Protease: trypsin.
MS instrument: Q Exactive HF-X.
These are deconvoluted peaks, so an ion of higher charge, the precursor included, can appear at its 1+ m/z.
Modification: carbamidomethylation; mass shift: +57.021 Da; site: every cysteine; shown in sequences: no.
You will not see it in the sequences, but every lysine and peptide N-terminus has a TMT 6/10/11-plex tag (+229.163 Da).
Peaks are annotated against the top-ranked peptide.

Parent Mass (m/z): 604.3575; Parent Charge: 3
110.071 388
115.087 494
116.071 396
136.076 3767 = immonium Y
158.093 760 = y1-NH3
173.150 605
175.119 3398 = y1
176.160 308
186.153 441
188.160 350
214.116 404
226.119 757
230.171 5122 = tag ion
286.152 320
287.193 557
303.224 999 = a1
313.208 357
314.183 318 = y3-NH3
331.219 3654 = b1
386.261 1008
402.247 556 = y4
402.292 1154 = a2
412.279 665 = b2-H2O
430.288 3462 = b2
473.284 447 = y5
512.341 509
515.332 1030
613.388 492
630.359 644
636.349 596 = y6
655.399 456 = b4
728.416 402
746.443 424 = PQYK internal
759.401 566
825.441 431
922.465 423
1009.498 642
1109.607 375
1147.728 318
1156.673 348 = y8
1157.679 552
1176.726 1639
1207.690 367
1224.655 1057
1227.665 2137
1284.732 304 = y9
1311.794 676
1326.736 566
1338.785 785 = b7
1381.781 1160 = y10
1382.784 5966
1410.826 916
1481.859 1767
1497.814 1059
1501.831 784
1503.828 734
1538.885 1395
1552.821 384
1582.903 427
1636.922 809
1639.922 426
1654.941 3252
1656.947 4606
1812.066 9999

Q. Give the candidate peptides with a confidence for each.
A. TVPQYKYAAGVR (very strong, 99%)

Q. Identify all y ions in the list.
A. y1, y4, y5, y6, y8, y9 and y10.

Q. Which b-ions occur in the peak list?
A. b1, b2, b4 and b7.

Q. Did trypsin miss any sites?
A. The sequence shows 1: after K6.